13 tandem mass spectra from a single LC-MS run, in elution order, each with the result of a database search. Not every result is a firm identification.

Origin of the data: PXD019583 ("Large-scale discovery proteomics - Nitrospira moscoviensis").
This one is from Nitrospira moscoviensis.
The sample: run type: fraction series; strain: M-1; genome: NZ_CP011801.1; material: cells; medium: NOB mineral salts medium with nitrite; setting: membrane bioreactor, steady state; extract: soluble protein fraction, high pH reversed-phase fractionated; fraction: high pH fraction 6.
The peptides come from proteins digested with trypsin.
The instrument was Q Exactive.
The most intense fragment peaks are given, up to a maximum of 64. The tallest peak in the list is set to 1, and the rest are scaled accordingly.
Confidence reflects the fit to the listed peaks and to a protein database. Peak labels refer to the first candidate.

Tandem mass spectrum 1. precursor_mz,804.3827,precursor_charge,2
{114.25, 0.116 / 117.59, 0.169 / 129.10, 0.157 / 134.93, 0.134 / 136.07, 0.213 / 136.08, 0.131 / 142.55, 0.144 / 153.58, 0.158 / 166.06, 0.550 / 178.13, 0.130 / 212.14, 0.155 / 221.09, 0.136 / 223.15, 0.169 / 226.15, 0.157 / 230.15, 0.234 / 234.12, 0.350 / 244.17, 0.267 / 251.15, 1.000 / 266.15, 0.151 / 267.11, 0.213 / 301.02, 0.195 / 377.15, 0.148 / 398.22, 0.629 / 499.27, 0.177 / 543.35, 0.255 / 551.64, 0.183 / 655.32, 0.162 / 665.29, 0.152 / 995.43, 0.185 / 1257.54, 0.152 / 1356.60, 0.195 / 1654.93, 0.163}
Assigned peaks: 244.17 = y2 +PK | 665.29 = y6 | 995.43 = y9 +VC(cam)A | 251.15 = b2 +IH | 398.22 = b3 +F | 499.27 = b4 +T | 129.10 = y1-H2O | 226.15 = y2-H2O | 223.15 = a2
Suggested sequence: IHFTIVC(cam)ASSSC(cam)PK at M+1 (0.90)
Bond coverage: 6 of 13
Residues whose order the peaks leave open: I1-H2, V6-A8, S9-C12, P13-K14

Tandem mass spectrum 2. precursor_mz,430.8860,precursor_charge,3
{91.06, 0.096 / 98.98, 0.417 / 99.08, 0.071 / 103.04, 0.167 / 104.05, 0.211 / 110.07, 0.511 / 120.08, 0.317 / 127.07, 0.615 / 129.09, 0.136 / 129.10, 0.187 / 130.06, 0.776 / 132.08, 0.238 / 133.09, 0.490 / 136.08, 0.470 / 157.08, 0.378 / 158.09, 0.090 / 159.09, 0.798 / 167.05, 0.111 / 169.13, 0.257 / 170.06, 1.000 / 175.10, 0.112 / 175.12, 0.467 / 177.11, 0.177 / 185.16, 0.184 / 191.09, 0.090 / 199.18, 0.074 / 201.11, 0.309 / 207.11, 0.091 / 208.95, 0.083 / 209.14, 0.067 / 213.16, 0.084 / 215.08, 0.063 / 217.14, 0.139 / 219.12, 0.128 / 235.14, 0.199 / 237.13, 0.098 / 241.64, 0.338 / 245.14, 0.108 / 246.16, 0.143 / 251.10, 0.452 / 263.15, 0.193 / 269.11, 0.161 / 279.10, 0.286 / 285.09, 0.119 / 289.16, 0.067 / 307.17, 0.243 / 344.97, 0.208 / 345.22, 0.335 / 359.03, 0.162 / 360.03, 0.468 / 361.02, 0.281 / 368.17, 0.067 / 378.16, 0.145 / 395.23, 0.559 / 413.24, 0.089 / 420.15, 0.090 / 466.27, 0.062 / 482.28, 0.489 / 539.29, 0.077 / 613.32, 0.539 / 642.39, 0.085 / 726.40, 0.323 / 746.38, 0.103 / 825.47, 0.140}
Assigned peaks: 175.12 = y1 +R | 246.16 = y2 +A | 345.22 = y3 +V | 482.28 = y4 +H | 241.64 = y4²⁺ | 613.32 = y5 +M | 726.40 = y6 +I | 825.47 = y7 +V | 413.24 = y7²⁺ | 158.09 = y1-NH3 | 368.17 = internal-MHV | 378.16 = internal-DYV | 104.05 = imm M | 110.07 = imm H | 136.08 = imm Y | 159.09 = imm W
Suggested sequence: WDYVIMHVAR at M+1 (0.99)
Bond coverage: 7 of 9
Residues whose order the peaks leave open: W1-Y3

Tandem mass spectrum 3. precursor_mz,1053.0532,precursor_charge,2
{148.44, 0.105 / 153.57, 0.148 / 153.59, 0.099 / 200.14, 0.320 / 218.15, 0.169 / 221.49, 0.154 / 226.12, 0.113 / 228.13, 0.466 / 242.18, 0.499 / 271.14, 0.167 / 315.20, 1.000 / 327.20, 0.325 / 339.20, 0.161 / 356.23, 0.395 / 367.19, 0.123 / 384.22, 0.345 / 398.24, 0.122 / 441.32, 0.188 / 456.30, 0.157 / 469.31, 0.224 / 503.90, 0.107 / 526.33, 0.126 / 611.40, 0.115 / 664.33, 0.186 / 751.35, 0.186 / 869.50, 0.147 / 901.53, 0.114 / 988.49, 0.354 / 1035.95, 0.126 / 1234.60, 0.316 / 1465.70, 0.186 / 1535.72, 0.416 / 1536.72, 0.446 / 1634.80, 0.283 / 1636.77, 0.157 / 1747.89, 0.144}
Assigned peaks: 218.15 = y2 +AK | 315.20 = y3 +P | 664.33 = y6 +SFD | 751.35 = y7 +S | 1234.60 = y12 | 1535.72 = y15 +ATE | 1634.80 = y16 +V | 1747.89 = y17 +I | 242.18 = b2 +IK | 356.23 = b3 +N | 469.31 = b4 +I | 869.50 = b8 | 200.14 = y2-H2O | 339.20 = b3-NH3 | 441.32 = a4 | 228.13 = internal-NI | 327.20 = internal-NIV | 398.24 = internal-NIVA | 1536.72 = y15 M+1
Suggested sequence: IKNIVATEGAQNLSSFDPAK at M+2 (0.90)
Bond coverage: 9 of 19
Residues whose order the peaks leave open: I1-K2, A6-E8, G9-L13, S15-D17, A19-K20

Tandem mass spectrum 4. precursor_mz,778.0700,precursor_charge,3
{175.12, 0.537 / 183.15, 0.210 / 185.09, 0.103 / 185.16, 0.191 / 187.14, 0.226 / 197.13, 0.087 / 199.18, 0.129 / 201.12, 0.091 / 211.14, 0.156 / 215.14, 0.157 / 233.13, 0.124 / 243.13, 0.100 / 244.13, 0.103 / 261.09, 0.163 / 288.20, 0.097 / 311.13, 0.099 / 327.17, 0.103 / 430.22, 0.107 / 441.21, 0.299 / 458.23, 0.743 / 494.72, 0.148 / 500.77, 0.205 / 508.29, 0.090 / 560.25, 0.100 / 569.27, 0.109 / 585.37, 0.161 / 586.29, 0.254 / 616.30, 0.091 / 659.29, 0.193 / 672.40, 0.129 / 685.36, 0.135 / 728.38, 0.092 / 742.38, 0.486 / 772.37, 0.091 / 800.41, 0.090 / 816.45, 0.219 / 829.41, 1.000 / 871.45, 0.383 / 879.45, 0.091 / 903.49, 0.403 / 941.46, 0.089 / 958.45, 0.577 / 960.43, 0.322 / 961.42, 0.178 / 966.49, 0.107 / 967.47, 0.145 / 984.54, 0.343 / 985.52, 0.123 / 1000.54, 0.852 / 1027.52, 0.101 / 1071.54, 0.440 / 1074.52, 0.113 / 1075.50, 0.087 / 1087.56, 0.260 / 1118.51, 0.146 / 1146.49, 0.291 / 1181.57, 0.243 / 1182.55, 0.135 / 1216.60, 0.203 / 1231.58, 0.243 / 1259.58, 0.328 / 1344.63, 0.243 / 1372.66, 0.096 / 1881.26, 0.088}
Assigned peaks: 175.12 = y1 +R | 288.20 = y2 +L | 585.37 = y5 +PLS | 672.40 = y6 +S | 816.45 = y8 +GS | 903.49 = y9 +S | 1000.54 = y10 +P | 500.77 = y10²⁺ | 1087.56 = y11 +S | 1216.60 = y12 +E | 800.41 = b8 | 871.45 = b9 +A | 984.54 = b10 +L | 185.16 = a2
Suggested sequence: VLTKDDAGALMESPSGSSPLSLR at M+1 (0.90)
Bond coverage: 12 of 22
Residues whose order the peaks leave open: V1-G8, G16-S17, P19-S21

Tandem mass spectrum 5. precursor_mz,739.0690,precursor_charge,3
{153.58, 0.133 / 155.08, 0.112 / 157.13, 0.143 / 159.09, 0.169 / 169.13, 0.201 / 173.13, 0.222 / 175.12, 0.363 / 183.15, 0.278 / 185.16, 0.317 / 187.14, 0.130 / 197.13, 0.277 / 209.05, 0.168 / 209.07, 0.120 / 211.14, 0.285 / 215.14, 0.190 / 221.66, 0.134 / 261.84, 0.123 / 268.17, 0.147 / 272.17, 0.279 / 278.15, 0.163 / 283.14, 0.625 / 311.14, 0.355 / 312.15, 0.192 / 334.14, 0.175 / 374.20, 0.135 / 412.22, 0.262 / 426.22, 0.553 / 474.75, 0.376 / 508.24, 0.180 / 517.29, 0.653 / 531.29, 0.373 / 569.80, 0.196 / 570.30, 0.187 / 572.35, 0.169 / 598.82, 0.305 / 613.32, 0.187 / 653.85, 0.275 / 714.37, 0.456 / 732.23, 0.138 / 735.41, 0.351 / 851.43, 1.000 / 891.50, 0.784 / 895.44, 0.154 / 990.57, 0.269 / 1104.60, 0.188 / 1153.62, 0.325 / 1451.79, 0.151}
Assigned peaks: 175.12 = y1 +R | 572.35 = y6 | 735.41 = y7 +Y | 891.50 = y9 +GV | 990.57 = y10 +V | 1153.62 = y11 +Y | 714.37 = b6 | 851.43 = b7 +H | 426.22 = b7²⁺ | 474.75 = b8²⁺ +P | 531.29 = b9²⁺ +L | 653.85 = b11-NH3²⁺ | 173.13 = a2 | 183.15 = internal-PL-CO | 211.14 = internal-PL
Suggested sequence: SIIREDHPLYVGVYGGLIGR at M+1 (0.90)
Bond coverage: 9 of 19
Residues whose order the peaks leave open: S1-D6, G12-V13, G15-G19

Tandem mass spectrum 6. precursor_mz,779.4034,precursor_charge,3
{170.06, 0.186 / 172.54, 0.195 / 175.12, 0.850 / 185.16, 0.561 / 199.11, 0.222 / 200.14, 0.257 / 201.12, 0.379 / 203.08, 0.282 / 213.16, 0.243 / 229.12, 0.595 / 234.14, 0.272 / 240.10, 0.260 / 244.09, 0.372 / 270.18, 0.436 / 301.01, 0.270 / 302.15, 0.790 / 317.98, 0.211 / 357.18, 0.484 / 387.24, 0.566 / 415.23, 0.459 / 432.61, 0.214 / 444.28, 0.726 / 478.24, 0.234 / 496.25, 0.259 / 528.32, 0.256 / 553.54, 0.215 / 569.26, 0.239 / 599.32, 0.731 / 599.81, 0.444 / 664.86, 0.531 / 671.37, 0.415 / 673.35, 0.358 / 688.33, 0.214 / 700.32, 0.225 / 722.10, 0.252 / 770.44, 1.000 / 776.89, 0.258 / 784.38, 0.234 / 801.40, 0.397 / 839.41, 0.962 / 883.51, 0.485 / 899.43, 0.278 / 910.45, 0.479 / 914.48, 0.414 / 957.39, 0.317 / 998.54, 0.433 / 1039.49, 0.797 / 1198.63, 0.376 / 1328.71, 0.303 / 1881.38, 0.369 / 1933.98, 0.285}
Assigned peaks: 175.12 = y1 +R | 839.41 = y8 | 910.45 = y9 +A | 1039.49 = y10 +E | 671.37 = b6 | 770.44 = b7 +V | 883.51 = b8 +L | 998.54 = b9 +D | 599.32 = b11²⁺ +QA | 357.18 = internal-LDQ
Suggested sequence: RAQLMAVLDQAVEAGAAAQHER at M+1 (0.85); alternatively RAQLMAVLDQ(deam)AVEAGAAAQHER (0.05)
The extra dalton could be deamidation or an isotope peak.
Bond coverage: 9 of 21
Residues whose order the peaks leave open: R1-A6, Q10-A11, G15-E21

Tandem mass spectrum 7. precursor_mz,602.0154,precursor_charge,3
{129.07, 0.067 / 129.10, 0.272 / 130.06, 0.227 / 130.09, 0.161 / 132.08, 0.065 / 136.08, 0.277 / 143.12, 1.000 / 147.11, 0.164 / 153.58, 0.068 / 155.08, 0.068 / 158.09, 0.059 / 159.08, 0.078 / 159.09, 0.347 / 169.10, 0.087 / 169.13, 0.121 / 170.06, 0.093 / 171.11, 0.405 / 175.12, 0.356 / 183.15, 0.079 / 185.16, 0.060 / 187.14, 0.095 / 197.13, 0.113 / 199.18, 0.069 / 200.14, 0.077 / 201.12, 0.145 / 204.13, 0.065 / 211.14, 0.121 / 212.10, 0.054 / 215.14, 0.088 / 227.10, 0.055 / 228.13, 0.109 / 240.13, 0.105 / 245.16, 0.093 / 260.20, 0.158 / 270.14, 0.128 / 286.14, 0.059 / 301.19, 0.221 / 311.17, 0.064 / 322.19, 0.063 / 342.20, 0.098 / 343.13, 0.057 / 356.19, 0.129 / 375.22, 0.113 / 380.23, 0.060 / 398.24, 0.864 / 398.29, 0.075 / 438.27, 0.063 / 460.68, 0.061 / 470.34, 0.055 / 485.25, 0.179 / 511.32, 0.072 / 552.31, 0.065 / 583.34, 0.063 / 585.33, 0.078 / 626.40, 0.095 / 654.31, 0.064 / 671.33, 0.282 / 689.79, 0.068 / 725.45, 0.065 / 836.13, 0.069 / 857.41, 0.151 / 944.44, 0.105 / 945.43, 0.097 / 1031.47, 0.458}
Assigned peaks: 147.11 = y1 +K | 204.13 = y2 +G | 301.19 = y3 +P | 398.24 = y4 +P | 511.32 = y5 +I | 725.45 = y7 +LT | 171.11 = b2 +LG | 228.13 = b3 +G | 356.19 = b4 +Q | 552.31 = b6 +PV | 129.10 = y1-H2O | 130.09 = y1-NH3 | 380.23 = y4-H2O | 143.12 = a2 | 200.14 = a3 | 286.14 = internal-GID | 342.20 = internal-IDL | 438.27 = internal-QPVL
Suggested sequence: LGGQPVLQGIDLTIPPGK at M+1 (0.99)
Bond coverage: 10 of 17
Residues whose order the peaks leave open: L1-G2, P5-V6, L7-D11, L12-T13

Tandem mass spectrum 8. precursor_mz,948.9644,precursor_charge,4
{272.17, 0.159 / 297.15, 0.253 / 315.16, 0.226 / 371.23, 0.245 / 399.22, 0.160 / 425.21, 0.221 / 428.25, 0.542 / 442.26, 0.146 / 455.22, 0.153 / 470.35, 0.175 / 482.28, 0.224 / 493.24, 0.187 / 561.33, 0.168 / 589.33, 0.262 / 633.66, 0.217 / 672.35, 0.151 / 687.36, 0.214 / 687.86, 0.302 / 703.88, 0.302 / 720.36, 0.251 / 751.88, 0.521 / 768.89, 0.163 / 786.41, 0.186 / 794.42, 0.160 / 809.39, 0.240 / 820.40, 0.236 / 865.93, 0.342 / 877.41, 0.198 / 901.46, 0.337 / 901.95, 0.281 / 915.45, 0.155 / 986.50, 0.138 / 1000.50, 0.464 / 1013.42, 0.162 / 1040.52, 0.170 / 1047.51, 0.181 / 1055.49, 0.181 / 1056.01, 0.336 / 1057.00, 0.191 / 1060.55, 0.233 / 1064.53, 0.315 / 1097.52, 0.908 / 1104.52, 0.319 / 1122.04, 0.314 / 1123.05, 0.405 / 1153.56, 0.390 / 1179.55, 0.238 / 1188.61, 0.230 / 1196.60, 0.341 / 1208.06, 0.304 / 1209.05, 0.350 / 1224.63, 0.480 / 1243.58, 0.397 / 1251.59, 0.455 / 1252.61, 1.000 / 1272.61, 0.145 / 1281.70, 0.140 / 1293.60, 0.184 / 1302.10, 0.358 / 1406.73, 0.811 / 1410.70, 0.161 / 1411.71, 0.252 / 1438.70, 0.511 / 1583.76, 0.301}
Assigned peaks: 1104.52 = y9 | 687.36 = y11²⁺ +LR | 751.88 = y12²⁺ +E | 809.39 = y13²⁺ +D | 865.93 = y14²⁺ +L | 901.46 = y15²⁺ +A | 633.66 = y16³⁺ +P | 1000.50 = y17²⁺ +T | 1064.53 = y18²⁺ +Q | 1122.04 = y19²⁺ +D | 1179.55 = y20²⁺ +D | 1208.06 = y21²⁺ +G | 1251.59 = y22²⁺ +S | 1302.10 = y23²⁺ +T | 371.23 = b3 +KIE | 442.26 = b4 +A | 589.33 = b5 +F | 1060.55 = b9 | 1188.61 = b10 +Q | 1243.58 = y10-NH3 | 1056.01 = y18-NH3²⁺ | 1293.60 = y23-NH3²⁺ | 561.33 = a5 | 687.86 = y11²⁺ M+1
Suggested sequence: KIEAFTQELQTSGDDQTPALDELRPTVC(cam)AC(cam)LQR at M+2 (0.99)
Bond coverage: 18 of 32
Residues whose order the peaks leave open: K1-E3, T6-L9, L23-R24, P25-R33

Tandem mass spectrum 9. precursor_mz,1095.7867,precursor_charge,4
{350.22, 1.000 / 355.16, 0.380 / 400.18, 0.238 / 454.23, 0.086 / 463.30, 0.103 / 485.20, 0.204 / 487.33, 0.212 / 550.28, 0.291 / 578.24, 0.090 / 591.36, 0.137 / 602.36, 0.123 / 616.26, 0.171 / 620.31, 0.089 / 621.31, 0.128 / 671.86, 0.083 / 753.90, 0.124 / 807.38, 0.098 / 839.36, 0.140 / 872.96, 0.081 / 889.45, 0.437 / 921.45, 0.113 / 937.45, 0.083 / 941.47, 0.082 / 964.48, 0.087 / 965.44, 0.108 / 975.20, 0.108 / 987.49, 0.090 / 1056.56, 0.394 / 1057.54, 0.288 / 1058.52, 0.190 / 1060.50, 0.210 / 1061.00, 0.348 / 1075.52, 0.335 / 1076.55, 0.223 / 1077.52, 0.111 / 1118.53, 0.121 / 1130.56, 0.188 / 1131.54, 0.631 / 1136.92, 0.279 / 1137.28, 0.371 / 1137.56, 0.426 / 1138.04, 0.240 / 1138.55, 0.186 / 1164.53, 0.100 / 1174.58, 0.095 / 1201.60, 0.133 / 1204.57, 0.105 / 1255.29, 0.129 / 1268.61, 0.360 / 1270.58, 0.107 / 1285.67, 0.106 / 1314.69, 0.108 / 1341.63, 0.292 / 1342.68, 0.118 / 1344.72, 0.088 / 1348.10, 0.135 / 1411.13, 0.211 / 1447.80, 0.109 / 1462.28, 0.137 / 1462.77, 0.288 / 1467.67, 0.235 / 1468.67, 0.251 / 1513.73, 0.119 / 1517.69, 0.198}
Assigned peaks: 487.33 = y4 | 602.36 = y5 +D | 1056.56 = y9 | 671.86 = y12²⁺ +GTK | 1137.56 = y20²⁺ | 1201.60 = y21²⁺ +K | 1314.69 = y23²⁺ +LL | 1462.28 = y26²⁺ +PVV | 975.20 = y26³⁺ | 1136.92 = y31³⁺ | 616.26 = b6
Suggested sequence: SELGNDPQEPN(deam)ASDPVVLLKPMDEWTTAGTKPELDDAIRK at M+2 (0.50); alternatively SELGNDPQEPNASDPVVLLKPMDEWTTAGTKPELDDAIRK at M+3 (0.20); alternatively SELGNDPQ(deam)EPNASDPVVLLKPMDEWTTAGTKPELDDAIRK at M+2 (0.15)
The extra dalton could be deamidation or an isotope peak.

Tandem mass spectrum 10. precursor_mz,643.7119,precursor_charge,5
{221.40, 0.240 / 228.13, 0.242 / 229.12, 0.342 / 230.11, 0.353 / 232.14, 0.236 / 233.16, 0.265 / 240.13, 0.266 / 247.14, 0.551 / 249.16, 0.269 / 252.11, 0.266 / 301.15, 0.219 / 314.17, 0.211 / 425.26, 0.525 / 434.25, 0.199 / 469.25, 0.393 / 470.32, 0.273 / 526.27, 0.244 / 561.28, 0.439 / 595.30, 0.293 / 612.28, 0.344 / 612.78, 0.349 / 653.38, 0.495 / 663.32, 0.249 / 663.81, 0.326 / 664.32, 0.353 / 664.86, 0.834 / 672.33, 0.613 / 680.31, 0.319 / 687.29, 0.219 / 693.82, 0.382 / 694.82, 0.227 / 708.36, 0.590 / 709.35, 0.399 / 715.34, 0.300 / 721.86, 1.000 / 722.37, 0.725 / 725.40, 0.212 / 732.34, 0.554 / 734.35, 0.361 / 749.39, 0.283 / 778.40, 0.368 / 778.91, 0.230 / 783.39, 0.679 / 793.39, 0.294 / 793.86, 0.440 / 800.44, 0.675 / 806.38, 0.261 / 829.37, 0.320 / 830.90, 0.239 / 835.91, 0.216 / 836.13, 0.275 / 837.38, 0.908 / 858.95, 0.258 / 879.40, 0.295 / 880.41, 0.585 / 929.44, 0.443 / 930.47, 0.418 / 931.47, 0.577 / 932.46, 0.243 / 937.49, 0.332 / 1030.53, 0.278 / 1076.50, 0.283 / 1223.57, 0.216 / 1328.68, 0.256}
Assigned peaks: 425.26 = y3 +LHR | 653.38 = y5 +LD | 800.44 = y6 +F | 937.49 = y7 +H | 469.25 = y7²⁺ | 526.27 = y8²⁺ +N | 672.33 = y10²⁺ +EY | 721.86 = y11²⁺ +V | 778.40 = y12²⁺ +L | 561.28 = b5 | 708.36 = b6 +F | 837.38 = b7 +E | 1223.57 = b10 +KEE | 612.28 = b10²⁺ | 693.82 = b11²⁺ +Y | 793.86 = b13²⁺ +AE | 829.37 = b14²⁺ +A | 663.32 = y10-H2O²⁺ | 663.81 = y10-NH3²⁺ | 1076.50 = b9-H2O | 612.78 = b10²⁺ M+1
Suggested sequence: RGEAFFEKEEYAEALVEYNHFLDLHR at M+2 (0.99)
Bond coverage: 14 of 25
Residues whose order the peaks leave open: R1-F5, K8-E10, A12-E13, E17-Y18, L22-D23, L24-R26

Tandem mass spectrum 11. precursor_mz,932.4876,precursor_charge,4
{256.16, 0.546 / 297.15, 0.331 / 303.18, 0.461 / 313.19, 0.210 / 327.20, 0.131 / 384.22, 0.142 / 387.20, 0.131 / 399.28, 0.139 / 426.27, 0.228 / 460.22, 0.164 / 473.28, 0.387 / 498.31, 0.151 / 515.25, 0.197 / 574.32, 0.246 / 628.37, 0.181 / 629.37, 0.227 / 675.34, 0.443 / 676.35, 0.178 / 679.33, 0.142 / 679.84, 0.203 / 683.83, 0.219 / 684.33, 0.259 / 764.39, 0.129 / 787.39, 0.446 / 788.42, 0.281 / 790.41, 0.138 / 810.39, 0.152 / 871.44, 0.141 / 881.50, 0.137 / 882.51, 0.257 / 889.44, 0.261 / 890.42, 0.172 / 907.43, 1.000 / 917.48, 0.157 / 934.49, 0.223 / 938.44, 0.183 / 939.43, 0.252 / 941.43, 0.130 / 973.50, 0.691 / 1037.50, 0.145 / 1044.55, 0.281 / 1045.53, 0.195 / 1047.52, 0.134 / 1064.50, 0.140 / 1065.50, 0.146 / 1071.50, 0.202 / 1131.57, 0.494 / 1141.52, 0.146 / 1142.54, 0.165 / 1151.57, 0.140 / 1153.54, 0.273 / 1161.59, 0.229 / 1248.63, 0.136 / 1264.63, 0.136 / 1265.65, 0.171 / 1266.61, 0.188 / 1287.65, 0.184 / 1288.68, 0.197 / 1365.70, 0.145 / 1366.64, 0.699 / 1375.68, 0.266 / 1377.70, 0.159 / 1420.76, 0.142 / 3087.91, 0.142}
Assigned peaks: 303.18 = y2 +QR | 515.25 = y4 +PD | 810.39 = y7 +ASH | 907.43 = y8 +P | 1141.52 = y10 +AY | 1366.64 = y12 +PQ | 683.83 = y12²⁺ | 256.16 = b3 +AAI | 426.27 = b5 +LG | 297.15 = internal-PQA | 460.22 = internal-PQAY | 684.33 = y12²⁺ M+1 | 1142.54 = y10 M+1
Suggested sequence: AAILGIDVDAHLIGKTEGEIVEIPQAYPASHPDQR at M+3 (0.60)

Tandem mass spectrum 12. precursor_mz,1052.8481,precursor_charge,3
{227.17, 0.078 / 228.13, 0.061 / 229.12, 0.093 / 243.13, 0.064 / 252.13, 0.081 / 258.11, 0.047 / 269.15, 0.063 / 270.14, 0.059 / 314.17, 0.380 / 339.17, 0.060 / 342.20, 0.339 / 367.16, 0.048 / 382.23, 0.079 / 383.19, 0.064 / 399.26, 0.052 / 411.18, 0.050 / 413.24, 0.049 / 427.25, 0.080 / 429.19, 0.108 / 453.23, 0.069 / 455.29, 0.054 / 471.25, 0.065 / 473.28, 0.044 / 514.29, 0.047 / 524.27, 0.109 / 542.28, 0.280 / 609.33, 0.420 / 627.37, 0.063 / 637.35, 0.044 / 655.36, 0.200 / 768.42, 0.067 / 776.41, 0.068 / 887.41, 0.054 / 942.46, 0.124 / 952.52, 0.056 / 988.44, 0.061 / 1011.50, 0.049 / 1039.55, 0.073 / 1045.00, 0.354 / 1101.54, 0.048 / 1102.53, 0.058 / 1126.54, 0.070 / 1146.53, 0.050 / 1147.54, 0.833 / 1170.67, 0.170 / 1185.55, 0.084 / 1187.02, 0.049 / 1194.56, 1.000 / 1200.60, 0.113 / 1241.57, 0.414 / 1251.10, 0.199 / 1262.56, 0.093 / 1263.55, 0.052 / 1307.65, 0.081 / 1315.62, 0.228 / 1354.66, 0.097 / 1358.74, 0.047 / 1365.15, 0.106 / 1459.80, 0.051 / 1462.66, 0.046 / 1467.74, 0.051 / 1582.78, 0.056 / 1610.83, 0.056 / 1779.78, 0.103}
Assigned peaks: 609.33 = y5 | 1147.54 = y9 | 1262.56 = y10 +D | 1045.00 = y18²⁺ | 1194.56 = y21²⁺ +PSD | 1251.10 = y22²⁺ +L | 1307.65 = y23²⁺ +L | 1365.15 = y24²⁺ +D | 314.17 = b3 +AEL | 427.25 = b4 +L | 542.28 = b5 +D | 655.36 = b6 +L | 1185.55 = y21-H2O²⁺ | 524.27 = b5-H2O | 637.35 = b6-H2O | 1126.54 = b21-NH3²⁺ | 399.26 = a4 | 514.29 = a5 | 627.37 = a6 | 227.17 = internal-LL | 228.13 = internal-LN | 229.12 = internal-LD | 243.13 = internal-EL | 342.20 = internal-LLD | 455.29 = internal-LLDL | 471.25 = internal-ELLD
Suggested sequence: AELLDLLPSDGTAVLNRDDPYYDYLASR at M+1 (0.90)
Bond coverage: 9 of 27
Residues whose order the peaks leave open: A1-L3, P8-D10, G11-D18, P20-D23, Y24-R28

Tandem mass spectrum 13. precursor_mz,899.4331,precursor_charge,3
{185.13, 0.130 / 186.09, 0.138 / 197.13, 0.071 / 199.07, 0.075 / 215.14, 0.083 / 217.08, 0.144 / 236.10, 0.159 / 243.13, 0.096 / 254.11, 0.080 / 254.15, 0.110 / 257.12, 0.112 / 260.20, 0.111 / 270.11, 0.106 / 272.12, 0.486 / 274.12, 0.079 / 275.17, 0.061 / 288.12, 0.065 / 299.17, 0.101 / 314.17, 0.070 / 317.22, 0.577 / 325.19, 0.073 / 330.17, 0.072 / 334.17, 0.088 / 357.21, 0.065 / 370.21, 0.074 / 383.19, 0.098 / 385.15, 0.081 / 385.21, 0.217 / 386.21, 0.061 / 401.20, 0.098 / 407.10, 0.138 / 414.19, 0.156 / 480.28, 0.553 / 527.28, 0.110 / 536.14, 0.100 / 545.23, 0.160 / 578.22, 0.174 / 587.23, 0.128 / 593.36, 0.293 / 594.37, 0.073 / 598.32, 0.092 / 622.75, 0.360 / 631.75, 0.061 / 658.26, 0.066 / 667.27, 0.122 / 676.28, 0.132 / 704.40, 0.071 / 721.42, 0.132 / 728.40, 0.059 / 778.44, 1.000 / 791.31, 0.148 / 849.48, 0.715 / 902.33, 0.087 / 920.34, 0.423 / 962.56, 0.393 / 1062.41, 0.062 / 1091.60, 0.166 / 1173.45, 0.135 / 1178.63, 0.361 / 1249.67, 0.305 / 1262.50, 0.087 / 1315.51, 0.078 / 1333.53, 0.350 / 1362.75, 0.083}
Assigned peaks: 260.20 = y2 +LK | 317.22 = y3 +G | 480.28 = y4 +Y | 593.36 = y5 +L | 721.42 = y6 +Q | 778.44 = y7 +G | 849.48 = y8 +A | 962.56 = y9 +L | 1091.60 = y10 +E | 1178.63 = y11 +S | 1249.67 = y12 +A | 1362.75 = y13 +I | 272.12 = b3 +AAE | 385.21 = b4 +L | 545.23 = b5 +C(cam) | 676.28 = b6 +M | 791.31 = b7 +D | 920.34 = b8 +E | 1262.50 = b12 | 1333.53 = b13 +A | 704.40 = y6-NH3 | 254.11 = b3-H2O | 902.33 = b8-H2O | 1173.45 = b11-H2O | 1315.51 = b13-H2O | 357.21 = a4 | 185.13 = internal-AI | 186.09 = internal-GQ | 199.07 = internal-SE-H2O | 215.14 = internal-EL-CO | 217.08 = internal-SE | 243.13 = internal-EL | 257.12 = internal-AGQ | 270.11 = internal-ASE-H2O | 274.12 = internal-LC(cam) | 288.12 = internal-ASE | 299.17 = internal-GQL | 314.17 = internal-AEL | 330.17 = internal-SEL | 334.17 = internal-LYG | 370.21 = internal-LAGQ | 401.20 = internal-IASE | 407.10 = internal-C(cam)MD | 414.19 = internal-PSSAA | 527.28 = internal-PSSAAI | 536.14 = internal-C(cam)MDE
Suggested sequence: AAELC(cam)MDEPSSAAIASELAGQLYGLK at M+1 (0.99)
Bond coverage: 19 of 25
Residues whose order the peaks leave open: A1-E3, P9-A12, L25-K26